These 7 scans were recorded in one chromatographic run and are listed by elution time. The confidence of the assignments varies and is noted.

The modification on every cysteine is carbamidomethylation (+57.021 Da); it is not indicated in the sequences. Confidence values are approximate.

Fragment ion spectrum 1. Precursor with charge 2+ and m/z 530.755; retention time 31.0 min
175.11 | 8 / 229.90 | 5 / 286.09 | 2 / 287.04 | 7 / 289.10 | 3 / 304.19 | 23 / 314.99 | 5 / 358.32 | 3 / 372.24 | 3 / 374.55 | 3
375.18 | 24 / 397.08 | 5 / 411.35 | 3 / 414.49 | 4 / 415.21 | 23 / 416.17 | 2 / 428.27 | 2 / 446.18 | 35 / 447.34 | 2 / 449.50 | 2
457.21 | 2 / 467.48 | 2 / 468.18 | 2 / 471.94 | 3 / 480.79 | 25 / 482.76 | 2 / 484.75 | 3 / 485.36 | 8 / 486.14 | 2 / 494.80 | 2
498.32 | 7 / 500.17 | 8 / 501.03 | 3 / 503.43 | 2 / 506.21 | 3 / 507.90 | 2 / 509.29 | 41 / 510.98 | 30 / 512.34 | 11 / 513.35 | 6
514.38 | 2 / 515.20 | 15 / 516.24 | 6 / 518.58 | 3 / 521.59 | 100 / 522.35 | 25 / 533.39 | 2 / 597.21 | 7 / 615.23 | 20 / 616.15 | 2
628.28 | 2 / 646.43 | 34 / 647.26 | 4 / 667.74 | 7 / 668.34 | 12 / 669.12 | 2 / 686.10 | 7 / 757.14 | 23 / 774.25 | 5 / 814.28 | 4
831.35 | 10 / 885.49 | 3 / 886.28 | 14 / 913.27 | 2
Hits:
1. (carb)-GEGQLSAAER, 90%
Molecular formula: C41H69N15O18 | Backbone bonds with an ion: 8 of 9
Matched peaks:
175.11 | 8 "y1" / 229.90 | 5 "b2" / 286.09 | 2 "none" / 287.04 | 7 "b3" / 289.10 | 3 "none" / 304.19 | 23 "y2" / 314.99 | 5 "none" / 358.32 | 3 "none" / 372.24 | 3 "none" / 374.55 | 3 "none"
375.18 | 24 "y3" / 397.08 | 5 "b4-H2O" / 411.35 | 3 "none" / 414.49 | 4 "none" / 415.21 | 23 "b4" / 416.17 | 2 "b4 isotope" / 428.27 | 2 "y4-H2O" / 446.18 | 35 "y4" / 447.34 | 2 "y4 isotope" / 449.50 | 2 "none"
457.21 | 2 "none" / 467.48 | 2 "none" / 468.18 | 2 "none" / 471.94 | 3 "none" / 480.79 | 25 "y9++" / 482.76 | 2 "none" / 484.75 | 3 "none" / 485.36 | 8 "none" / 486.14 | 2 "none" / 494.80 | 2 "none"
498.32 | 7 "none" / 500.17 | 8 "a5" / 501.03 | 3 "none" / 503.43 | 2 "none" / 506.21 | 3 "none" / 507.90 | 2 "none" / 509.29 | 41 "none" / 510.98 | 30 "none" / 512.34 | 11 "none" / 513.35 | 6 "none"
514.38 | 2 "none" / 515.20 | 15 "y5-H2O" / 516.24 | 6 "none" / 518.58 | 3 "none" / 521.59 | 100 "prec-H2O++" / 522.35 | 25 "none" / 533.39 | 2 "none" / 597.21 | 7 "b6-H2O" / 615.23 | 20 "b6" / 616.15 | 2 "b6 isotope"
628.28 | 2 "none" / 646.43 | 34 "y6" / 647.26 | 4 "y6 isotope" / 667.74 | 7 "none" / 668.34 | 12 "b7-H2O" / 669.12 | 2 "none" / 686.10 | 7 "none" / 757.14 | 23 "none" / 774.25 | 5 "none" / 814.28 | 4 "y8-NH3"
831.35 | 10 "y8" / 885.49 | 3 "none" / 886.28 | 14 "b9" / 913.27 | 2 "none"

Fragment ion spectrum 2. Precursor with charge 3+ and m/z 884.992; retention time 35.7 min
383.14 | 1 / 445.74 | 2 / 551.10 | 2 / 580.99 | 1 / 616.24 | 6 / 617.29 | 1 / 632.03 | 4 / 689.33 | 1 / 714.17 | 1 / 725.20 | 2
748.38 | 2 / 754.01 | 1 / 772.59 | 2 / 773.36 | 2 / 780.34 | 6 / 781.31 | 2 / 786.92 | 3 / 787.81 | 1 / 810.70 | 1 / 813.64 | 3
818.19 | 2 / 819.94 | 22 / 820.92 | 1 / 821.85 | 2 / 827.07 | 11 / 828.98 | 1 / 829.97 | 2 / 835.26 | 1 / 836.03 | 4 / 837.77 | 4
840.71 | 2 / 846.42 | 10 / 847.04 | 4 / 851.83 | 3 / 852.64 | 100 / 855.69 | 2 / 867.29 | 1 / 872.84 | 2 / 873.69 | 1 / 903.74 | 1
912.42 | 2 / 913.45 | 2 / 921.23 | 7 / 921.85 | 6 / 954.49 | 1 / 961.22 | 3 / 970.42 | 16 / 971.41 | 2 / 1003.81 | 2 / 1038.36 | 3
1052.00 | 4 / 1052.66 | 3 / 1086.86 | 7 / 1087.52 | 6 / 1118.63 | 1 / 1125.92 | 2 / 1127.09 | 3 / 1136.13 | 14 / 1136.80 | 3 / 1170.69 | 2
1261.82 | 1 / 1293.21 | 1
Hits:
1. TNS(ph)PAYS(ph)DIS(ph)DAGEDGEGKVDSAK, 85%
2. T(ph)NSPAYS(ph)DIS(ph)DAGEDGEGKVDSAK, 10%
The site of the modification is ambiguous.
Molecular formula: C98H156N27O53P3 | Backbone bonds with an ion: 5 of 23
Matched peaks for the first candidate:
383.14 | 1 "none" / 445.74 | 2 "y9++" / 551.10 | 2 "none" / 580.99 | 1 "none" / 616.24 | 6 "b6-H3PO4" / 617.29 | 1 "b6-H3PO4 isotope" / 632.03 | 4 "y13++" / 689.33 | 1 "none" / 714.17 | 1 "none" / 725.20 | 2 "none"
748.38 | 2 "none" / 754.01 | 1 "none" / 772.59 | 2 "none" / 773.36 | 2 "none" / 780.34 | 6 "y16-H3PO4++" / 781.31 | 2 "none" / 786.92 | 3 "none" / 787.81 | 1 "none" / 810.70 | 1 "none" / 813.64 | 3 "none"
818.19 | 2 "none" / 819.94 | 22 "none" / 820.92 | 1 "none" / 821.85 | 2 "none" / 827.07 | 11 "none" / 828.98 | 1 "none" / 829.97 | 2 "none" / 835.26 | 1 "none" / 836.03 | 4 "none" / 837.77 | 4 "none"
840.71 | 2 "none" / 846.42 | 10 "none" / 847.04 | 4 "none" / 851.83 | 3 "none" / 852.64 | 100 "prec-H3PO4+++" / 855.69 | 2 "none" / 867.29 | 1 "none" / 872.84 | 2 "none" / 873.69 | 1 "none" / 903.74 | 1 "none"
912.42 | 2 "none" / 913.45 | 2 "none" / 921.23 | 7 "none" / 921.85 | 6 "none" / 954.49 | 1 "none" / 961.22 | 3 "none" / 970.42 | 16 "y18++" / 971.41 | 2 "none" / 1003.81 | 2 "none" / 1038.36 | 3 "y20-H3PO4++"
1052.00 | 4 "y19++" / 1052.66 | 3 "none" / 1086.86 | 7 "y21-H3PO4++" / 1087.52 | 6 "none" / 1118.63 | 1 "none" / 1125.92 | 2 "none" / 1127.09 | 3 "y21-H2O++" / 1136.13 | 14 "y21++" / 1136.80 | 3 "none" / 1170.69 | 2 "y22-H3PO4++"
1261.82 | 1 "none" / 1293.21 | 1 "none"

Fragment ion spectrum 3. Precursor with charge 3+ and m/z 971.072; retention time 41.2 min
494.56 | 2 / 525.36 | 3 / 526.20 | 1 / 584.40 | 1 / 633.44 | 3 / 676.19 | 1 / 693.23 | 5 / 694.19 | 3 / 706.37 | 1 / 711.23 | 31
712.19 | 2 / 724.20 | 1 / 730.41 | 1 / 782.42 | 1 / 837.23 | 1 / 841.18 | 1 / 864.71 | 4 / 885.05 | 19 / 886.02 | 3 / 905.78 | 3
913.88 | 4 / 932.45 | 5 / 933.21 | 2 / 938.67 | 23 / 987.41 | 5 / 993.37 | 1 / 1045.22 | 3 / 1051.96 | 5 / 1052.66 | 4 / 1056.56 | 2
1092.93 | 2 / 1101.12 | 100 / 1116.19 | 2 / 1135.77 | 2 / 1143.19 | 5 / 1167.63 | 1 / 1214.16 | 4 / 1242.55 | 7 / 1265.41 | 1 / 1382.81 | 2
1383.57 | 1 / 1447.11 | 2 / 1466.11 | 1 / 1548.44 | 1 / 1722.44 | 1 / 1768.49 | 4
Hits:
1. LGEQGPEPGPT(ph)PPQT(ph)PT(ph)PPST(ph)PPLAK, 70%
2. LGEQGPEPGPT(ph)PPQT(ph)PT(ph)PPS(ph)TPPLAK, 5%
The site of the modification is ambiguous.
Matched peaks for the first candidate:
494.56 | 2 "none" / 525.36 | 3 "y5" / 526.20 | 1 "y5 isotope" / 584.40 | 1 "none" / 633.44 | 3 "y11++" / 676.19 | 1 "none" / 693.23 | 5 "b7-H2O" / 694.19 | 3 "none" / 706.37 | 1 "none" / 711.23 | 31 "b7"
712.19 | 2 "b7 isotope" / 724.20 | 1 "none" / 730.41 | 1 "none" / 782.42 | 1 "none" / 837.23 | 1 "none" / 841.18 | 1 "none" / 864.71 | 4 "none" / 885.05 | 19 "y15++" / 886.02 | 3 "none" / 905.78 | 3 "none"
913.88 | 4 "b17-H3PO4++" / 932.45 | 5 "none" / 933.21 | 2 "none" / 938.67 | 23 "prec-H3PO4+++" / 987.41 | 5 "y9" / 993.37 | 1 "none" / 1045.22 | 3 "b11-H3PO4" / 1051.96 | 5 "y19-H3PO4++" / 1052.66 | 4 "y18++" / 1056.56 | 2 "none"
1092.93 | 2 "none" / 1101.12 | 100 "y19++" / 1116.19 | 2 "none" / 1135.77 | 2 "none" / 1143.19 | 5 "b11" / 1167.63 | 1 "none" / 1214.16 | 4 "y21++" / 1242.55 | 7 "none" / 1265.41 | 1 "none" / 1382.81 | 2 "none"
1383.57 | 1 "none" / 1447.11 | 2 "none" / 1466.11 | 1 "none" / 1548.44 | 1 "none" / 1722.44 | 1 "none" / 1768.49 | 4 "y15"

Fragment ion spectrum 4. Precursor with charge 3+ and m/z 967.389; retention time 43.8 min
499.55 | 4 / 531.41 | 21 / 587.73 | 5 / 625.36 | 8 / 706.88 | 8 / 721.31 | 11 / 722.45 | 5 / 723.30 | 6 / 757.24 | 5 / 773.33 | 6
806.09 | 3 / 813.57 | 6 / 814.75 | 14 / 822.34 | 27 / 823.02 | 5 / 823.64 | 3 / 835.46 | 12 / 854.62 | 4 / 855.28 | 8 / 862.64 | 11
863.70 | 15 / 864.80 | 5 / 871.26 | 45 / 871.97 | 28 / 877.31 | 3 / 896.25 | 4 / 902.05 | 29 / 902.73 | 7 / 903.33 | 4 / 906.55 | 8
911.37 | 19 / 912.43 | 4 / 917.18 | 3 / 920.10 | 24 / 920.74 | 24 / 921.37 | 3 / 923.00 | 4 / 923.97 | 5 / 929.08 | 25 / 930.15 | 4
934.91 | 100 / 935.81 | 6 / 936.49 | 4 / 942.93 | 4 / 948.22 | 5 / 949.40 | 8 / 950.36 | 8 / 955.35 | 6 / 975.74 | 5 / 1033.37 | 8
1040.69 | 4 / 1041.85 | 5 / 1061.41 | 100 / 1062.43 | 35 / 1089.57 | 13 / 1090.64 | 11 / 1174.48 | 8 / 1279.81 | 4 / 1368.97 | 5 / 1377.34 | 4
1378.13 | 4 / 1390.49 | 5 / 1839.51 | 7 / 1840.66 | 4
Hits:
1. GGNNRGS(ph)PGALS(ph)S(ph)DSELPENPYSQVK, 60%
2. GGNNRGS(ph)PGALSS(ph)DS(ph)ELPENPYSQVK, 10%
3. GGNNRGSPGALS(ph)S(ph)DS(ph)ELPENPYSQVK, 10%
4. GGNNRGS(ph)PGALS(ph)SDS(ph)ELPENPYSQVK, 10%
The site of the modification is ambiguous.
Matched peaks for the first candidate:
499.55 | 4 "none" / 531.41 | 21 "b11++ or y9++" / 587.73 | 5 "y10++" / 625.36 | 8 "b7-H3PO4" / 706.88 | 8 "b14-H3PO4++" / 721.31 | 11 "y6" / 722.45 | 5 "y6 isotope" / 723.30 | 6 "b7" / 757.24 | 5 "none" / 773.33 | 6 "none"
806.09 | 3 "none" / 813.57 | 6 "none" / 814.75 | 14 "b16-H3PO4++" / 822.34 | 27 "none" / 823.02 | 5 "none" / 823.64 | 3 "none" / 835.46 | 12 "y7" / 854.62 | 4 "none" / 855.28 | 8 "none" / 862.64 | 11 "none"
863.70 | 15 "b16++" / 864.80 | 5 "none" / 871.26 | 45 "b17-H3PO4++ or y15-H3PO4++" / 871.97 | 28 "none" / 877.31 | 3 "b9" / 896.25 | 4 "none" / 902.05 | 29 "none" / 902.73 | 7 "none" / 903.33 | 4 "none" / 906.55 | 8 "none"
911.37 | 19 "b17-H2O++ or y15-H2O++" / 912.43 | 4 "none" / 917.18 | 3 "none" / 920.10 | 24 "none" / 920.74 | 24 "b17++ or y15++" / 921.37 | 3 "none" / 923.00 | 4 "none" / 923.97 | 5 "none" / 929.08 | 25 "none" / 930.15 | 4 "none"
934.91 | 100 "prec-H3PO4+++" / 935.81 | 6 "none" / 936.49 | 4 "none" / 942.93 | 4 "none" / 948.22 | 5 "b10" / 949.40 | 8 "none" / 950.36 | 8 "none" / 955.35 | 6 "none" / 975.74 | 5 "none" / 1033.37 | 8 "b19++ or a11"
1040.69 | 4 "none" / 1041.85 | 5 "b20-H3PO4++" / 1061.41 | 100 "y9 or b11" / 1062.43 | 35 "none" / 1089.57 | 13 "y19++" / 1090.64 | 11 "none" / 1174.48 | 8 "y10" / 1279.81 | 4 "none" / 1368.97 | 5 "none" / 1377.34 | 4 "none"
1378.13 | 4 "none" / 1390.49 | 5 "y12" / 1839.51 | 7 "none" / 1840.66 | 4 "none"

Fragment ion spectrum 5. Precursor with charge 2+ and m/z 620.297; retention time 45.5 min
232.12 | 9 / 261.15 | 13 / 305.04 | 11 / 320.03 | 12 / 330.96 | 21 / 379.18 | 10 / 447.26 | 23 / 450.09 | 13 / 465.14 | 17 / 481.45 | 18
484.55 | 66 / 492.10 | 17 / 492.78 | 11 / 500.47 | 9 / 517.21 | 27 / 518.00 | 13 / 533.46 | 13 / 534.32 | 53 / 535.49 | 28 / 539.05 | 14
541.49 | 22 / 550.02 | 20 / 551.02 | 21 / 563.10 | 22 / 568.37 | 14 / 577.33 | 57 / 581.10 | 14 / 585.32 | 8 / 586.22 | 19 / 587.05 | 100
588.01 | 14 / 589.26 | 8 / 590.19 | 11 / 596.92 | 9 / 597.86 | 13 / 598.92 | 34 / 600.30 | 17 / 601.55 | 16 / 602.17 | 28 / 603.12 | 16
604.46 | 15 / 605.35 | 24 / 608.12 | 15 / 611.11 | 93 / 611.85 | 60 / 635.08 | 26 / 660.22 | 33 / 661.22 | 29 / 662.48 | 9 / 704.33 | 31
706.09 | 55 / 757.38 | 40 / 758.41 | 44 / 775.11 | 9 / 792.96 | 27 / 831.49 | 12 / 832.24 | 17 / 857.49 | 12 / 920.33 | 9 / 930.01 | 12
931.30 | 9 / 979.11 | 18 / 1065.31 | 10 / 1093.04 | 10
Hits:
1. (carb)-YLSEVASGENK, 90%
Molecular formula: C52H82N14O21 | Backbone bonds with an ion: 6 of 10
Matched peaks:
232.12 | 9 "none" / 261.15 | 13 "y2" / 305.04 | 11 "none" / 320.03 | 12 "b2" / 330.96 | 21 "none" / 379.18 | 10 "a3" / 447.26 | 23 "y4" / 450.09 | 13 "none" / 465.14 | 17 "none" / 481.45 | 18 "none"
484.55 | 66 "none" / 492.10 | 17 "none" / 492.78 | 11 "none" / 500.47 | 9 "none" / 517.21 | 27 "y5-NH3 or y10++" / 518.00 | 13 "none" / 533.46 | 13 "none" / 534.32 | 53 "y5" / 535.49 | 28 "none" / 539.05 | 14 "none"
541.49 | 22 "none" / 550.02 | 20 "none" / 551.02 | 21 "none" / 563.10 | 22 "none" / 568.37 | 14 "none" / 577.33 | 57 "none" / 581.10 | 14 "none" / 585.32 | 8 "none" / 586.22 | 19 "none" / 587.05 | 100 "none"
588.01 | 14 "none" / 589.26 | 8 "none" / 590.19 | 11 "none" / 596.92 | 9 "none" / 597.86 | 13 "none" / 598.92 | 34 "none" / 600.30 | 17 "none" / 601.55 | 16 "none" / 602.17 | 28 "none" / 603.12 | 16 "none"
604.46 | 15 "none" / 605.35 | 24 "y6" / 608.12 | 15 "none" / 611.11 | 93 "prec-H2O++" / 611.85 | 60 "none" / 635.08 | 26 "none" / 660.22 | 33 "none" / 661.22 | 29 "none" / 662.48 | 9 "none" / 704.33 | 31 "y7"
706.09 | 55 "b6" / 757.38 | 40 "none" / 758.41 | 44 "none" / 775.11 | 9 "none" / 792.96 | 27 "none" / 831.49 | 12 "none" / 832.24 | 17 "none" / 857.49 | 12 "none" / 920.33 | 9 "y9" / 930.01 | 12 "none"
931.30 | 9 "none" / 979.11 | 18 "none" / 1065.31 | 10 "none" / 1093.04 | 10 "none"

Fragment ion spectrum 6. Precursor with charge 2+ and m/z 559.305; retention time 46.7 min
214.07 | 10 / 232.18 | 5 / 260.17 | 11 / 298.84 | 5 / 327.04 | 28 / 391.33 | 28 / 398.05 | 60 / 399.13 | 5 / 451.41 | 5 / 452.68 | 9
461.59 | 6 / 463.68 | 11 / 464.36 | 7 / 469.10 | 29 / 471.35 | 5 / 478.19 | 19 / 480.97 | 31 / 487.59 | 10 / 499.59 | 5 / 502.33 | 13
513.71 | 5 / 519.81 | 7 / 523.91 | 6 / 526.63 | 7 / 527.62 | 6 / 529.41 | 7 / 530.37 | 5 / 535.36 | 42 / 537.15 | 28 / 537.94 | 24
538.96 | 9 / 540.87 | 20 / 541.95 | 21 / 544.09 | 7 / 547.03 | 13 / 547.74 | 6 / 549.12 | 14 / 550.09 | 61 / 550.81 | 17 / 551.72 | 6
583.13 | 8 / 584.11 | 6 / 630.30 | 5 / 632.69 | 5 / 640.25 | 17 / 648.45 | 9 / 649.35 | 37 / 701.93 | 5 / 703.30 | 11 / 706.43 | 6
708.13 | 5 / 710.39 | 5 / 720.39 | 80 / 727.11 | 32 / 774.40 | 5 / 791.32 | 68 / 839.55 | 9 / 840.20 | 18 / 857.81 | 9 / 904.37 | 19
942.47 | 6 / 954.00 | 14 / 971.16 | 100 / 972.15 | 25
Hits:
1. (carb)-AVLAANGSMLK, 90%
Molecular formula: C47H84N14O15S | Backbone bonds with an ion: 9 of 10
Matched peaks:
214.07 | 10 "b2" / 232.18 | 5 "none" / 260.17 | 11 "y2" / 298.84 | 5 "none" / 327.04 | 28 "b3" / 391.33 | 28 "y3" / 398.05 | 60 "b4" / 399.13 | 5 "b4 isotope" / 451.41 | 5 "none" / 452.68 | 9 "y9++"
461.59 | 6 "none" / 463.68 | 11 "none" / 464.36 | 7 "none" / 469.10 | 29 "b5" / 471.35 | 5 "none" / 478.19 | 19 "y4" / 480.97 | 31 "none" / 487.59 | 10 "none" / 499.59 | 5 "none" / 502.33 | 13 "y10++"
513.71 | 5 "none" / 519.81 | 7 "none" / 523.91 | 6 "none" / 526.63 | 7 "none" / 527.62 | 6 "none" / 529.41 | 7 "none" / 530.37 | 5 "none" / 535.36 | 42 "y5" / 537.15 | 28 "none" / 537.94 | 24 "none"
538.96 | 9 "none" / 540.87 | 20 "none" / 541.95 | 21 "none" / 544.09 | 7 "none" / 547.03 | 13 "none" / 547.74 | 6 "none" / 549.12 | 14 "none" / 550.09 | 61 "prec-H2O++" / 550.81 | 17 "none" / 551.72 | 6 "none"
583.13 | 8 "b6" / 584.11 | 6 "none" / 630.30 | 5 "none" / 632.69 | 5 "none" / 640.25 | 17 "b7" / 648.45 | 9 "none" / 649.35 | 37 "y6" / 701.93 | 5 "none" / 703.30 | 11 "y7-NH3" / 706.43 | 6 "none"
708.13 | 5 "none" / 710.39 | 5 "b8-NH3" / 720.39 | 80 "y7" / 727.11 | 32 "b8" / 774.40 | 5 "y8-NH3" / 791.32 | 68 "y8" / 839.55 | 9 "none" / 840.20 | 18 "b9-H2O" / 857.81 | 9 "none" / 904.37 | 19 "y9"
942.47 | 6 "none" / 954.00 | 14 "none" / 971.16 | 100 "none" / 972.15 | 25 "none"

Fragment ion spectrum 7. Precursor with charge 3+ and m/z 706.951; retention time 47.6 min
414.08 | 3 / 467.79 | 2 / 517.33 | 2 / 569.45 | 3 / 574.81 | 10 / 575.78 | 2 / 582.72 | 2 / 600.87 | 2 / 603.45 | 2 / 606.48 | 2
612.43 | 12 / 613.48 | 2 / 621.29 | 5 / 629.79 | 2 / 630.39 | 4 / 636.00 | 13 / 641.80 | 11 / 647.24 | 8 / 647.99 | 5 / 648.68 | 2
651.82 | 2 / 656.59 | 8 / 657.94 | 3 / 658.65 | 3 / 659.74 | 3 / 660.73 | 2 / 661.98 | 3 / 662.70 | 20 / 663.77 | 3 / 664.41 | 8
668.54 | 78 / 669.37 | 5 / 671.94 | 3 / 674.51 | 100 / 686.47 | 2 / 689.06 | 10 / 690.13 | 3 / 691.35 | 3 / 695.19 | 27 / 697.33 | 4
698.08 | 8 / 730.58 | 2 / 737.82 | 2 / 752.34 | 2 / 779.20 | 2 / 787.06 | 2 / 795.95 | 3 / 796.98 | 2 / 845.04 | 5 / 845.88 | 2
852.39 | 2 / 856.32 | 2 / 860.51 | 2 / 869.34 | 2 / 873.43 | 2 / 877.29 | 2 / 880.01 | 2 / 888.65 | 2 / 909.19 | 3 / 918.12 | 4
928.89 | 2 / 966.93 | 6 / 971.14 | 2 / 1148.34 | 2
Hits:
1. WPFSGKTS(ph)PSSS(ph)PAS(ph)LSR, 25%
2. WPFSGKTS(ph)PSSS(ph)PASLS(ph)R, 20%
3. WPFSGKTS(ph)PS(ph)SS(ph)PASLSR, 5%
The site of the modification is ambiguous.
Matched peaks for the first candidate:
414.08 | 3 "none" / 467.79 | 2 "none" / 517.33 | 2 "none" / 569.45 | 3 "none" / 574.81 | 10 "y10++" / 575.78 | 2 "none" / 582.72 | 2 "none" / 600.87 | 2 "none" / 603.45 | 2 "none" / 606.48 | 2 "none"
612.43 | 12 "y6-H3PO4" / 613.48 | 2 "y6-H3PO4 isotope" / 621.29 | 5 "none" / 629.79 | 2 "none" / 630.39 | 4 "none" / 636.00 | 13 "none" / 641.80 | 11 "none" / 647.24 | 8 "none" / 647.99 | 5 "none" / 648.68 | 2 "none"
651.82 | 2 "none" / 656.59 | 8 "b12-H3PO4++" / 657.94 | 3 "none" / 658.65 | 3 "none" / 659.74 | 3 "none" / 660.73 | 2 "none" / 661.98 | 3 "none" / 662.70 | 20 "none" / 663.77 | 3 "none" / 664.41 | 8 "none"
668.54 | 78 "none" / 669.37 | 5 "none" / 671.94 | 3 "none" / 674.51 | 100 "prec-H3PO4+++" / 686.47 | 2 "none" / 689.06 | 10 "none" / 690.13 | 3 "none" / 691.35 | 3 "none" / 695.19 | 27 "none" / 697.33 | 4 "none"
698.08 | 8 "none" / 730.58 | 2 "none" / 737.82 | 2 "none" / 752.34 | 2 "y14-H3PO4++" / 779.20 | 2 "none" / 787.06 | 2 "none" / 795.95 | 3 "y15-H3PO4++" / 796.98 | 2 "none" / 845.04 | 5 "y15++" / 845.88 | 2 "none"
852.39 | 2 "none" / 856.32 | 2 "none" / 860.51 | 2 "none" / 869.34 | 2 "y16-H3PO4++" / 873.43 | 2 "b8-H3PO4" / 877.29 | 2 "none" / 880.01 | 2 "none" / 888.65 | 2 "none" / 909.19 | 3 "none" / 918.12 | 4 "none"
928.89 | 2 "none" / 966.93 | 6 "y17++" / 971.14 | 2 "none" / 1148.34 | 2 "y10"

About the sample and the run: Sample origin: Mus musculus. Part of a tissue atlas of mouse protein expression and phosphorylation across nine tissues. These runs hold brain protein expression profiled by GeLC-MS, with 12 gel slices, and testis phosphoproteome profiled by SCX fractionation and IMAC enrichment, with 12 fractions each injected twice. Conditions of this sample: run type: fraction series; material: testis; extract: phosphopeptides, SCX-IMAC enrichment; fraction: 3. For digestion, trypsin was used. Acquisition details: instrument LTQ Orbitrap, fragmentation CID. MS2 resolution: low (0.5 m/z tolerance).